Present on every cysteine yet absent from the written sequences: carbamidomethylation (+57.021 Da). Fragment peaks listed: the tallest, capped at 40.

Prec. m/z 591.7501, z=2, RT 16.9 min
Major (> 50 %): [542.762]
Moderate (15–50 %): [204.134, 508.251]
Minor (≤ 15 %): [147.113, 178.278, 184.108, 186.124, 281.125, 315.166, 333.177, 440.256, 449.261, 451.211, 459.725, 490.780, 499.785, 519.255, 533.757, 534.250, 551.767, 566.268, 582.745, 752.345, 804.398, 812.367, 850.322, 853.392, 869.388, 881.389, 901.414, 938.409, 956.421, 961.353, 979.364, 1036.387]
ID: S(ph)PNREWEGK (99%)
Intensity explained: 83%
Residues whose order the peaks leave open: R4-E5
Annotated peaks: 147.113 = y1, 204.134 = y2, 333.177 = y3, 519.255 = y4, 804.398 = y6, 459.725 = y7++, 508.251 = y8++, 850.322 = b6, 979.364 = b7, 1036.387 = b8, 186.124 = y2-H2O, 315.166 = y3-H2O, 901.414 = y7-NH3, 451.211 = y7-NH3++, 281.125 = b3-H3PO4, 566.268 = b5-H3PO4, 752.345 = b6-H3PO4, 881.389 = b7-H3PO4, 961.353 = b7-H2O, 938.409 = b8-H3PO4, 542.762 = prec-H3PO4++, 582.745 = prec-H2O++, 812.367 = internal PNREWE

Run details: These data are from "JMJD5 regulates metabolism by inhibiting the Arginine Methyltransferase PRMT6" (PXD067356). Species listed for the study: Homo sapiens and Mus musculus. Sample details: genotype: JMJD5 catalytically dead mutant. The enzyme used for digestion was trypsin. MS2 spectra: HCD, acquired on Orbitrap Fusion Lumos.